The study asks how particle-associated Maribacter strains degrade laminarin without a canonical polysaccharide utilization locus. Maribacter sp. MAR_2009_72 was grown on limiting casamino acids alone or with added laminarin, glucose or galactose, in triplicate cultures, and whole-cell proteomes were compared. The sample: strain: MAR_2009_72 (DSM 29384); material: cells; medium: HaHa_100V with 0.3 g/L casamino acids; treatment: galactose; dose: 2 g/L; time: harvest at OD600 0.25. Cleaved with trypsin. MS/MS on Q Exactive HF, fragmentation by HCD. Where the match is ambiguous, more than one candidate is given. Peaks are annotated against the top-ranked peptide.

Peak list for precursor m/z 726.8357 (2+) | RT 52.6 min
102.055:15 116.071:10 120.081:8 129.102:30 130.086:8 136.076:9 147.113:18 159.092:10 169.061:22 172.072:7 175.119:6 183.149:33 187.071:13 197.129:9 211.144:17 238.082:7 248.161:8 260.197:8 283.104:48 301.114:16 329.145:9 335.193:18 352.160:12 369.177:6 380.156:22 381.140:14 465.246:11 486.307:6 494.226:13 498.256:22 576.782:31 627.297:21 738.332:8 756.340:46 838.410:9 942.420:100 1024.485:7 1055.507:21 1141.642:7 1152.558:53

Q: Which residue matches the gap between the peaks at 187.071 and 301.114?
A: The gap equals 114.043 and corresponds to asparagine (N), which has a residue mass of 114.043.

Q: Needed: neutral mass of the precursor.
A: With 1.00728 as the proton mass, (m/z − 1.00728) × 2 = 1451.657 Da.

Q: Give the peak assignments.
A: a1 (102.06), y1-18 (129.10), y1-17 (130.09), imm(Y) (136.08), y1 (147.11), imm(W) (159.09), b2-18 (169.06), internal GN (172.07), internal PL-28 (183.15), b2 (187.07), internal PL (211.14), y2 (248.16), b3-18 (283.10), b3 (301.11), y3 (335.19), b4-18 (380.16), b4-17 (381.14), b5-17 (494.23), y4 (498.26), y9(2+) (576.78), y5 (627.30), y6-18 (738.33), y6 (756.34), y7 (942.42), y8 (1055.51), y9 (1152.56)

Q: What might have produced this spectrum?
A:
1. EGNPLWEEYSTK (prob. 0.99)

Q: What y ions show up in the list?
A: y1, y2, y3, y4, y5, y6, y7, y8 and y9.

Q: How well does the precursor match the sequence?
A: The m/z should be 726.8357 in theory, so the error is 0.0 ppm.

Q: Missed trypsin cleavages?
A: Missed cleavages: none.